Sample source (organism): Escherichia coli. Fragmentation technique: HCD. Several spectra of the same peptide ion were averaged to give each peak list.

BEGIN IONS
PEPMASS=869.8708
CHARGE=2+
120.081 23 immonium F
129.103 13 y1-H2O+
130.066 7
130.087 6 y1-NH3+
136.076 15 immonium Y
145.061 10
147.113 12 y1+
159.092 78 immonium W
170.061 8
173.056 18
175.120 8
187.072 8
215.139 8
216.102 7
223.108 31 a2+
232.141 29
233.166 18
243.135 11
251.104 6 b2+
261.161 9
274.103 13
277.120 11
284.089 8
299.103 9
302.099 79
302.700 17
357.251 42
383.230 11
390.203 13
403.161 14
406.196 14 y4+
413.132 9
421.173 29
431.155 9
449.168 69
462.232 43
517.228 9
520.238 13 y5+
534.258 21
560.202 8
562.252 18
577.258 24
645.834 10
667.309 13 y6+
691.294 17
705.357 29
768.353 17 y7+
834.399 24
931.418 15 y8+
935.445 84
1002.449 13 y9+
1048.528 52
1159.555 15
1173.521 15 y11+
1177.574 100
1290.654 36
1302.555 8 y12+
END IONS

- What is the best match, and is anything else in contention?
  SYWEGNAYTFNSGDK - 99%

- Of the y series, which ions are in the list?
  y1, y4, y5, y6, y7, y8, y9, y11 and y12.

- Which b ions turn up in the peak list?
  b2.